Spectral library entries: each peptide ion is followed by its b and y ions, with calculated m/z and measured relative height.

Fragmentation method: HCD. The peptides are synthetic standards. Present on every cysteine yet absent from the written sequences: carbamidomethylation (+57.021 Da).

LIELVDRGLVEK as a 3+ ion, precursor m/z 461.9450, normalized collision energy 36
147.113 | 1.000 "y1"; 227.175 | 0.389 "b2"; 276.155 | 0.458 "y2"; 351.219 | 0.038 "y6(2+)";
356.218 | 0.124 "b3"; 375.224 | 0.186 "y3"; 408.732 | 0.039 "y7(2+)"; 458.267 | 0.183 "y8(2+)";
514.809 | 0.353 "y9(2+)"; 545.329 | 0.059 "y5"; 579.330 | 0.534 "y10(2+)"; 635.872 | 0.117 "y11(2+)";
701.430 | 0.273 "y6"; 816.457 | 0.465 "y7"; 896.520 | 0.116 "b8"; 915.526 | 0.787 "y8";
1028.610 | 0.422 "y9"; 1157.652 | 0.151 "y10"

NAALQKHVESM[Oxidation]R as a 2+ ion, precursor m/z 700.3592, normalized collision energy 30
186.087 | 0.559 "b2"; 257.124 | 0.991 "b3"; 370.208 | 0.385 "b4"; 409.186 | 0.196 "y3";
451.729 | 0.057 "y7(2+)"; 498.267 | 0.184 "b5"; 538.229 | 0.234 "y4"; 572.301 | 0.244 "y9(2+)";
607.819 | 0.544 "y10(2+)"; 637.297 | 0.334 "y5"; 643.338 | 0.097 "y11(2+)"; 774.356 | 1.000 "y6";
862.489 | 0.103 "b8"; 902.451 | 0.503 "y7"; 991.532 | 0.095 "b9"; 1030.510 | 0.472 "y8";
1143.594 | 0.311 "y9"

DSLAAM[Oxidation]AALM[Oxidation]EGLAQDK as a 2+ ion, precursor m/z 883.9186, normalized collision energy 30
147.113 | 0.189 "y1"; 203.066 | 0.213 "b2"; 262.140 | 0.557 "y2"; 316.150 | 0.998 "b3";
387.187 | 0.665 "b4"; 390.198 | 0.428 "y3"; 458.225 | 0.426 "b5"; 461.235 | 1.000 "y4";
574.320 | 0.173 "y5"; 605.260 | 0.224 "b6"; 631.341 | 0.789 "y6"; 655.310 | 0.165 "y12(2+)";
676.297 | 0.194 "b7"; 747.334 | 0.247 "b8"; 760.384 | 0.653 "y7"; 860.418 | 0.042 "b9";
907.419 | 0.823 "y8"; 1020.503 | 0.934 "y9"; 1091.540 | 0.836 "y10"; 1162.577 | 0.941 "y11";
1309.613 | 0.424 "y12"; 1380.650 | 0.361 "y13"; 1451.687 | 0.072 "y14"

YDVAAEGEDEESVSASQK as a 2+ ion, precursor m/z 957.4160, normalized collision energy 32
275.171 | 0.116 "y2"; 279.098 | 1.000 "b2"; 362.203 | 0.284 "y3"; 378.166 | 0.632 "b3";
433.241 | 0.169 "y4"; 449.203 | 0.166 "b4"; 520.273 | 0.662 "y5"; 619.341 | 0.182 "y6";
706.373 | 0.382 "y7"; 835.416 | 0.155 "y8"; 964.458 | 0.201 "y9"; 1079.485 | 0.329 "y10";
1208.528 | 0.181 "y11"; 1265.549 | 0.704 "y12"; 1394.592 | 0.446 "y13"; 1465.629 | 0.414 "y14";
1536.666 | 0.293 "y15"

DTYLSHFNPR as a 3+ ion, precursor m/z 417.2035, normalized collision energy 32
175.119 | 0.193 "y1"; 217.082 | 0.180 "b2"; 272.172 | 0.227 "y2"; 335.675 | 0.808 "y5(2+)";
379.191 | 0.706 "y6(2+)"; 386.215 | 0.254 "y3"; 435.733 | 0.329 "y7(2+)"; 517.264 | 0.159 "y8(2+)";
533.283 | 1.000 "y4"; 670.342 | 0.266 "y5"; 757.374 | 0.720 "y6"; 870.458 | 0.077 "y7"

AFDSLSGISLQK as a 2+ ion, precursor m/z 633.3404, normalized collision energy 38
147.113 | 1.000 "y1"; 219.113 | 0.606 "b2"; 275.171 | 0.341 "y2"; 334.140 | 0.272 "b3";
388.255 | 0.150 "y3"; 475.287 | 0.419 "y4"; 645.393 | 0.173 "y6"; 732.425 | 0.562 "y7";
1047.568 | 0.159 "y10"

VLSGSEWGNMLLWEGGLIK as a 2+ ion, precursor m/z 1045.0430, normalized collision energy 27
147.113 | 0.108 "y1"; 213.160 | 0.192 "b2"; 260.197 | 0.119 "y2"; 300.192 | 0.027 "b3";
357.213 | 0.028 "b4"; 373.281 | 0.023 "y3"; 430.302 | 0.060 "y4"; 444.245 | 0.060 "b5";
487.324 | 0.360 "y5"; 573.288 | 0.168 "b6"; 616.366 | 0.388 "y6"; 758.903 | 0.068 "y13(2+)";
759.367 | 0.190 "b7"; 802.446 | 0.676 "y7"; 816.389 | 0.027 "b8"; 915.530 | 0.485 "y8";
930.432 | 0.121 "b9"; 938.967 | 0.237 "y17(2+)"; 995.509 | 0.034 "y18(2+)"; 1028.614 | 0.431 "y9";
1061.472 | 0.131 "b10"; 1159.654 | 0.259 "y10"; 1174.556 | 0.100 "b11"; 1273.697 | 0.257 "y11";
1287.640 | 0.095 "b12"; 1330.719 | 1.000 "y12"; 1516.798 | 0.567 "y13"; 1645.841 | 0.165 "y14";
1732.873 | 0.065 "y15"; 1789.894 | 0.060 "y16"; 1876.926 | 0.099 "y17"

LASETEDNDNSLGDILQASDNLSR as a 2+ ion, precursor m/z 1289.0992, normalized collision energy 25
175.119 | 0.218 "y1"; 185.128 | 0.034 "b2"; 262.151 | 0.396 "y2"; 272.160 | 0.028 "b3";
375.235 | 0.149 "y3"; 401.203 | 0.058 "b4"; 489.278 | 0.282 "y4"; 502.251 | 0.059 "b5";
604.305 | 0.279 "y5"; 631.293 | 0.077 "b6"; 691.337 | 0.852 "y6"; 746.320 | 0.147 "b7";
762.374 | 1.000 "y7"; 860.363 | 0.057 "b8"; 890.433 | 0.767 "y8"; 916.443 | 0.004 "y17(2+)";
973.956 | 0.005 "y18(2+)"; 975.390 | 0.112 "b9"; 1003.517 | 0.635 "y9"; 1038.477 | 0.012 "y19(2+)";
1089.001 | 0.037 "y20(2+)"; 1089.433 | 0.111 "b10"; 1116.601 | 0.184 "y10"; 1153.523 | 0.017 "y21(2+)";
1176.465 | 0.082 "b11"; 1197.039 | 0.069 "y22(2+)"; 1231.628 | 0.125 "y11"; 1288.649 | 0.567 "y12";
1346.571 | 0.020 "b13"; 1401.733 | 0.156 "y13"; 1461.598 | 0.075 "b14"; 1488.765 | 0.127 "y14";
1574.682 | 0.070 "b15"; 1602.808 | 0.080 "y15"; 1687.766 | 0.047 "b16"; 1717.835 | 0.045 "y16";
1815.824 | 0.035 "b17"; 1831.878 | 0.040 "y17"; 1886.861 | 0.022 "b18"; 1946.905 | 0.038 "y18"